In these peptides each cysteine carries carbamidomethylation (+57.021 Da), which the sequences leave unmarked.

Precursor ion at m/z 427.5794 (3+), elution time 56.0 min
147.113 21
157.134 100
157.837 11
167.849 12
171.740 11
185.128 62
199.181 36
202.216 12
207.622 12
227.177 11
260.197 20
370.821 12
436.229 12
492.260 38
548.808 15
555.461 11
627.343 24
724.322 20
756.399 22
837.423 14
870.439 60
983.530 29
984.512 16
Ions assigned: 147.11 = y1; 260.20 = y2; 627.34 = y5; 756.40 = y6; 870.44 = y7; 983.53 = y8; 492.26 = y8²⁺; 548.81 = y9²⁺; 185.13 = b2; 157.13 = a2; 199.18 = internal LL-CO; 227.18 = internal LL
First choice: IALLNEHTELK [99%]
Mods: none
Monoisotopic mass: 1279.7136 Da
Precursor error: +2.2 ppm
Backbone bonds with an ion: 7 of 10
Measured neutral mass: 1279.716 Da

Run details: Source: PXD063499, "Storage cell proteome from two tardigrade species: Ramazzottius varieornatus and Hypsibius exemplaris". Species listed for the study: Ramazzottius varieornatus and Hypsibius exemplaris. Cleavage enzyme: trypsin. Acquired on Orbitrap Exploris 480 with HCD.